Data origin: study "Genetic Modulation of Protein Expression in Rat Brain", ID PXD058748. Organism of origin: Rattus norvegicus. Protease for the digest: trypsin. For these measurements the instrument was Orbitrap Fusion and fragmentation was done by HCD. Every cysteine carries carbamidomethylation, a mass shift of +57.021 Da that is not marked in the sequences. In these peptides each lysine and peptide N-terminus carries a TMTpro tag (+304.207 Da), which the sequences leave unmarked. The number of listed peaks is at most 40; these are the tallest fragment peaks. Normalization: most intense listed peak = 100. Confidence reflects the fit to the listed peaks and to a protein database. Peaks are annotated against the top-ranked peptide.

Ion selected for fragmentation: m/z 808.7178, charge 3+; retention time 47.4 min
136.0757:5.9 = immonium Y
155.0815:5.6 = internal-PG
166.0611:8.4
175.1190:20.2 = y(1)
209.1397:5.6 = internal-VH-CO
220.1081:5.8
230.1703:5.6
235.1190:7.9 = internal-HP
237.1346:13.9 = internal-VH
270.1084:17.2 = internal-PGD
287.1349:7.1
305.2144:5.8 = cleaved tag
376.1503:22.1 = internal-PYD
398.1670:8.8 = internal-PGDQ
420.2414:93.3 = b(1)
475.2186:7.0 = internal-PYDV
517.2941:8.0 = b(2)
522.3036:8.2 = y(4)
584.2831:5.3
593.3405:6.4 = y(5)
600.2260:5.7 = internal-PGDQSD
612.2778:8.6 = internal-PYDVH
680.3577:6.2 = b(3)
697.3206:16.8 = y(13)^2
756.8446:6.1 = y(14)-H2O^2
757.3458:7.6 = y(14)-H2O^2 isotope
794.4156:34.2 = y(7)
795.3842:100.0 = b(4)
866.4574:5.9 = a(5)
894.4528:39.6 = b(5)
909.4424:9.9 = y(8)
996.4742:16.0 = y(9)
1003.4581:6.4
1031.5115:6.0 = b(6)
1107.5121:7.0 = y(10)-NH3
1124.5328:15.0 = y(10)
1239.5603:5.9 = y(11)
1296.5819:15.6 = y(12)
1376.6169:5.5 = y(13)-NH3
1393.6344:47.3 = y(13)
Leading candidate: DPYDVHPGDQSDSNASFLR (confident, 99%)
PTMs: only the fixed ones
Molecular formula: C98[13C]7H155N27[15N]2O37
Monoisotopic mass: 2423.1314 Da
Cleavages seen: 15 of 18
Organism: Rattus norvegicus
Measured neutral mass: 2423.132 Da